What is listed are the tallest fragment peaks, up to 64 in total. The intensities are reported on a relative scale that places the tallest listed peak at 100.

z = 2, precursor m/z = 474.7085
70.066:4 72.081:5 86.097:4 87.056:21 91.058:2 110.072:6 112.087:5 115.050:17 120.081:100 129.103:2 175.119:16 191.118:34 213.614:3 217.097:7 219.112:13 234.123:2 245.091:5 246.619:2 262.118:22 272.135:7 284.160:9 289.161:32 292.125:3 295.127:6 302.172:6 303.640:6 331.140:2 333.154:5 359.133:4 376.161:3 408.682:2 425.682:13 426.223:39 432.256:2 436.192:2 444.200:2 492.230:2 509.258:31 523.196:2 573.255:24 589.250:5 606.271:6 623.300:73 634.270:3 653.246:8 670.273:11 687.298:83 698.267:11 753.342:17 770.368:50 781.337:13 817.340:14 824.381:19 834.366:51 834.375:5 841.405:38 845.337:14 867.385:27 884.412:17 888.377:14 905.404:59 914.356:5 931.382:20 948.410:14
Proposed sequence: (+43.01)-AFNM(+15.99)HNR
Estimated confidence: more likely than not, 80%
Neutral mass: 947.402 Da
Marked peaks: a1 (87.056); immonium H (110.072); immonium R-NH3 (112.087); b1 (115.050); immonium F (120.081); y1 (175.119); a2 (234.123); b2 (262.118); y2-NH3 (272.135); y2 (289.161); b3-NH3 (359.133); b3 (376.161); y3 (426.223); y4-CH4SO (509.258); b4 (523.196); y4 (573.255); y5-CH4SO (623.300); y5-NH3 (670.273); y5 (687.298); y6-CH4SO (770.368); y6-NH3 (817.340); y6 (834.366); prec (948.410)

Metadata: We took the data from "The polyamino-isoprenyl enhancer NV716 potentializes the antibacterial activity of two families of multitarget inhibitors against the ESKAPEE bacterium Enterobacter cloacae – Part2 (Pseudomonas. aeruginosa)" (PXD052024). Derived from Pseudomonas aeruginosa BWHPSA046. The enzyme used for digestion was trypsin. The mass spectrometer was Q Exactive Plus. Note that fragments of known charge are reported as if singly charged.